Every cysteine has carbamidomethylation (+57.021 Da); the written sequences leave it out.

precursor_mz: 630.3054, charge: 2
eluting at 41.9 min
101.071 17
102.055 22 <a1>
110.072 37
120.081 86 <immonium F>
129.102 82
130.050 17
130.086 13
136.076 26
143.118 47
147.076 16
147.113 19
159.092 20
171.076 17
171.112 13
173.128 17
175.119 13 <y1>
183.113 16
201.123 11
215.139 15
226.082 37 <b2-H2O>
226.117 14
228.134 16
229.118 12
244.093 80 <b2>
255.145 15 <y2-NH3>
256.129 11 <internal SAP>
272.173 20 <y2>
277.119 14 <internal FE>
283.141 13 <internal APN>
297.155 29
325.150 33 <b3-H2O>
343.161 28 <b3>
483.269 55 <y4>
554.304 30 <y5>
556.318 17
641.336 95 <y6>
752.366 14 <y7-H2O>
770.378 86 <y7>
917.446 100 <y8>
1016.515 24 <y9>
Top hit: ENVFESAPNPR
Estimated confidence: 99%
Chemical formula: C54H82N16O19; Precursor error: +1.6 ppm; Explained intensity: 62%; Cleavages seen: 8 of 10; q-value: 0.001; From protein: Collagen alpha-3(VI) chain (COL6A3, P12111); Species: Homo sapiens; Neutral mass: 1258.596 Da

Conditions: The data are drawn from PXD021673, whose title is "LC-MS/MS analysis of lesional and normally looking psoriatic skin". Sample source (organism): Homo sapiens. Sample details: material: healthy skin; clinical group: healthy volunteer. Enzyme: trypsin. Acquisition: HCD on Q Exactive.